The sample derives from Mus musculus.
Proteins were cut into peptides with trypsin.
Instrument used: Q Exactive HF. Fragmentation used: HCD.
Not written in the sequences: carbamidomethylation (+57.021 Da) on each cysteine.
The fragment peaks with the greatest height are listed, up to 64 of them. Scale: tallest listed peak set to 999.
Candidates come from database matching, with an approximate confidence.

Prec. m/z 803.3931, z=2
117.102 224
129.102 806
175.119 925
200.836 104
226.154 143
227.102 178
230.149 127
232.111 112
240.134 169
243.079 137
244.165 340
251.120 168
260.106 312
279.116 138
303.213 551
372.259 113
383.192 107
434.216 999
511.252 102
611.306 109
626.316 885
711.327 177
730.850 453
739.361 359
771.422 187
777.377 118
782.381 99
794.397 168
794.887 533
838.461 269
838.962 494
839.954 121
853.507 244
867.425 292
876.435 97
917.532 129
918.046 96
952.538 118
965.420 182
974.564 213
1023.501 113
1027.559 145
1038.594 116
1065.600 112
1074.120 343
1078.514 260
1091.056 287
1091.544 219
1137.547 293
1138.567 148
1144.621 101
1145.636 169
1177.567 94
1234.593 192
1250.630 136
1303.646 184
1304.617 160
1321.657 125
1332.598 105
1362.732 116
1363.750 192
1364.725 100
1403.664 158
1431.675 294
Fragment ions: 175.119 (y1), 626.316 (y10^2), 794.887 (p-NH3^2), 730.850 (y12-NH3^2), 739.361 (b8), 1431.675 (b13), 867.425 (y6), 1078.514 (y8-NH3), 1234.593 (y10-NH3), 965.420 (y7-NH3), 711.327 (y5), 611.306 (int PEGVID), 383.192 (int PEGV), 1332.598 (b12), 511.252 (b6)
Ranked matches: {"GAPEGVIDRCNYVR": "highly likely"}
Chemical formula: C67H108N22O22S
Error: -0.8 ppm
Share of listed intensity explained: 33%
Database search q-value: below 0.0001
Protein match: Sarcoplasmic/endoplasmic reticulum calcium ATPase 1 (Atp2a1, Q8R429)
Species: Mus musculus
Neutral mass: 1604.772 Da